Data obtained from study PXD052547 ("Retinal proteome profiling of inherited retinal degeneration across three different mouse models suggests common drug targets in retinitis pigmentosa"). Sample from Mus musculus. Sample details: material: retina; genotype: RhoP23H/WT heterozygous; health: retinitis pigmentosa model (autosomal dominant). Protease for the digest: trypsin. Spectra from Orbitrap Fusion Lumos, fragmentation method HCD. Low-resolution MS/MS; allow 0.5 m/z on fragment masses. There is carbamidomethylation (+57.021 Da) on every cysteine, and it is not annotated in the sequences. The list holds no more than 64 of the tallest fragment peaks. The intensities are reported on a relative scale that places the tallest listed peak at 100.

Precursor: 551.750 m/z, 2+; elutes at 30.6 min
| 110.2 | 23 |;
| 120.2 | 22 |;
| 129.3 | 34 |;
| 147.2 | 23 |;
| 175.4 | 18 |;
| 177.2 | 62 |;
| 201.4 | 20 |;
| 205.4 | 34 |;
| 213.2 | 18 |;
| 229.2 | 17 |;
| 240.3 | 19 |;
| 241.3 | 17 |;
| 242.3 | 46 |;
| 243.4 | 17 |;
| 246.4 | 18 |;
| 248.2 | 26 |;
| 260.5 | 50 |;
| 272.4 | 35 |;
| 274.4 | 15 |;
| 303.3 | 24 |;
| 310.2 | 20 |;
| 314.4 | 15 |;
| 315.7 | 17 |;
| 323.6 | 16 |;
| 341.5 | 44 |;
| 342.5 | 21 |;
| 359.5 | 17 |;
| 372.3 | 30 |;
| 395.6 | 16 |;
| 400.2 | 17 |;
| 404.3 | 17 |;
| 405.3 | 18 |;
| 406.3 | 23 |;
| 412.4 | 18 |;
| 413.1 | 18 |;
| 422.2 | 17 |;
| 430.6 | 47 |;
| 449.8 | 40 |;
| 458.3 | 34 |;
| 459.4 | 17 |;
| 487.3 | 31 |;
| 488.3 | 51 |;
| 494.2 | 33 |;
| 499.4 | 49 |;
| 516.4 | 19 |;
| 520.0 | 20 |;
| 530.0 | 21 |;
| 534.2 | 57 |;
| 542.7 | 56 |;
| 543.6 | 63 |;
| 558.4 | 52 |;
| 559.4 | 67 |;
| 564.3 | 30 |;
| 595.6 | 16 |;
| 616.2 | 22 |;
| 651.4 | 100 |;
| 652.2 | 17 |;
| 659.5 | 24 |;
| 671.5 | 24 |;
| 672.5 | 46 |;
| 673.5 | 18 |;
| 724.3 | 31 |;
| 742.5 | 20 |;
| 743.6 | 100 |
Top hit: QWDGEQSPR
Reliability: very high, 98%
Mods: none | Molecular formula: C46H67N15O17 | Intensity explained: 10% | Cleavages seen: 3 of 8 | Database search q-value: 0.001 | Protein: Methyl-CpG-binding domain protein 5 (Mbd5, B1AYB6) | Residues: 1200-1208 | Neutral mass: 1101.485 Da | Residues whose order the peaks leave open: Q1-Q6
Fragment assignments: precursor-H2O++ at 542.7 | y_2 at 272.4 | y_4 or b_4 at 487.3 | b_5 or y_5 at 616.2 | y_1 at 175.4 | b_3-H2O at 412.4 | y_3 at 359.5